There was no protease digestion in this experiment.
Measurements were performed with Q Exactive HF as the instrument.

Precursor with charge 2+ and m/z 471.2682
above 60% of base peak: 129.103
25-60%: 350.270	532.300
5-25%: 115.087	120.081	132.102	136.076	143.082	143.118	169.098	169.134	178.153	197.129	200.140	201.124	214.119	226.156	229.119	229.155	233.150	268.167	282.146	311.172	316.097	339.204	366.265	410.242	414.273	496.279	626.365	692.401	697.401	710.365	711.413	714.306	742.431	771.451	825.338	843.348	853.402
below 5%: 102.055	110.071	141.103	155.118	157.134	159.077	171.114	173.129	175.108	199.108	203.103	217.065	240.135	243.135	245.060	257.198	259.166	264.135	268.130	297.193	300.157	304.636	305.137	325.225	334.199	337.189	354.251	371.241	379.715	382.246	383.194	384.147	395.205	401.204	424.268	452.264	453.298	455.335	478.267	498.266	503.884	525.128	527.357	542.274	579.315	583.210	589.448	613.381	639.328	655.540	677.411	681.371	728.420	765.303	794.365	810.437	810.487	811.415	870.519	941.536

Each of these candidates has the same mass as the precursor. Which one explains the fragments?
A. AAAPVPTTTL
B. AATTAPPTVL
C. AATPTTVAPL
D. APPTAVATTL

Candidate A.

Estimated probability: 99%
Fragment matches: 115.087 [a2], 132.102 [y1], 143.082 [b2], 214.119 [b3], 233.150 [y2], 311.172 [b4], 334.199 [y3], 382.246 [a5], 410.242 [b5], 532.300 [y5], 728.420 [y7], 810.437 [b9], 941.536 [parent]